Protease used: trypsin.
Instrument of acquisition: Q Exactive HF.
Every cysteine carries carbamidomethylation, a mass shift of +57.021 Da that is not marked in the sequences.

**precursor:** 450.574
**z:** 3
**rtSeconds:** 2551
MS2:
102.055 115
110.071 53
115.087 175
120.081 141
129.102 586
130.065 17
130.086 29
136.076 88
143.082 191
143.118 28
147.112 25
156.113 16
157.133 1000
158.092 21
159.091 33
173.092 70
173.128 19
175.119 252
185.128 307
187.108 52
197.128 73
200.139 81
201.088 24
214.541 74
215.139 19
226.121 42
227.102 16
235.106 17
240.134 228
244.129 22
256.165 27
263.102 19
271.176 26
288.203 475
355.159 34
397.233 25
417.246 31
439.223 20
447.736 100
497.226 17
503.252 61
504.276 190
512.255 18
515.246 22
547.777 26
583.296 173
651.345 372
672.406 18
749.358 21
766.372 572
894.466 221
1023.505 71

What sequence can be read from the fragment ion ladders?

Since the precursor at m/z 450.574 has charge 3+, its neutral mass is 1348.700 Da.

From a start of water plus a proton (19.018), the y ions read from the C-terminal end:
y1 175.119: +156.101 = R
y2 288.203: +113.084 = L/I
y3 417.246: +129.043 = E
y4 504.276: +87.030 = S
y5 651.345: +147.069 = F
y6 766.372: +115.027 = D
y7 894.466: +128.094 = K
y8 1023.505: +129.039 = E
Difference between MH+ and the last y ion: 326.20 = a gap that this step does not resolve

Series: b; read from: N-terminus; start: a proton (1.007):
b2 185.128: +184.121 = tentatively A + L/I, order unknown
b3 256.165: +71.037 = A

Joining the ladders at b 256.165 and y 1023.505: 71.04 = A

Combined: [184.121]AAEKDFSELR. These steps give only the mass of each gap. I and L are not distinguished.

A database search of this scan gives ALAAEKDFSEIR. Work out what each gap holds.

The gap of 184.121 is AL, calculated 184.121.
Its calculated mass is 1348.699 Da, and the precursor gives 1348.700.

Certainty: 99%
Annotated peaks:
175.119 y1+
288.203 y2+
417.246 y3+
504.276 y4+
651.345 y5+
766.372 y6+
894.466 y7+
447.736 y7++
1023.505 y8+
512.255 y8++
547.777 y9++
583.296 y10++
185.128 b2+
256.165 b3+
158.092 y1-NH3+
271.176 y2-NH3+
244.129 y4-NH3++
439.223 y7-NH3++
503.252 y8-H2O++
157.133 a2+
115.087 internal-AA-CO
143.082 internal-AA
173.092 internal-AE-CO
201.088 internal-AE
235.106 internal-FS
263.102 internal-DF
102.055 immonium E
120.081 immonium F